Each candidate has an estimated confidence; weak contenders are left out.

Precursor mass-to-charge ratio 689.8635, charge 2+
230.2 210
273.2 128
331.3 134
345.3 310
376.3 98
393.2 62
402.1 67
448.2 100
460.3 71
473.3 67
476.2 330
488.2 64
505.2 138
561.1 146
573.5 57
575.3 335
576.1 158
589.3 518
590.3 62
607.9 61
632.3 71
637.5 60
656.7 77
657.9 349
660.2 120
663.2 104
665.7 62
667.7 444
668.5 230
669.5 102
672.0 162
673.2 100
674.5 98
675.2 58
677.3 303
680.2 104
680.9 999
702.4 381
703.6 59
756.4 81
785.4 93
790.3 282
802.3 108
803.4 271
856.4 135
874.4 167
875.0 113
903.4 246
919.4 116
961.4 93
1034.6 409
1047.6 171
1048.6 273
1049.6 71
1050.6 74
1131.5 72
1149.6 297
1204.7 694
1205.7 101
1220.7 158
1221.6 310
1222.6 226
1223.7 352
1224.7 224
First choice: (+229.16)-DMLLTASQDR, probability 99%
PTMs: a TMT 6/10/11-plex tag on the N-terminus; Formula: C54[13C]4H100N15[15N]O20S; Calculated monoisotopic mass: 1377.7125 Da; Error: -0.0 ppm; Explained intensity: 48%; Bonds covered: 8 of 9; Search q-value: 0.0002
Labelled peaks:
m/z 505.2: y4
m/z 677.3: y6
m/z 790.3: y7
m/z 903.4: y8
m/z 1034.6: y9
m/z 345.3: b1
m/z 476.2: b2
m/z 589.3: b3
m/z 702.4: b4
m/z 803.4: b5
m/z 874.4: b6
m/z 961.4: b7
m/z 1204.7: b9
m/z 273.2: y2-NH3
m/z 488.2: y4-NH3
m/z 785.4: b5-H2O
m/z 856.4: b6-H2O
m/z 448.2: a2
m/z 680.9: precursor-H2O++
m/z 590.3: b3 iso1
m/z 703.6: b4 iso1
m/z 1205.7: b9 iso1

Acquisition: The analysed material came from Paratrimastix pyriformis. The digest was prepared with trypsin. MS2 spectra: CID, acquired on Orbitrap Fusion. The fragment scans are low resolution (about ±0.5 m/z).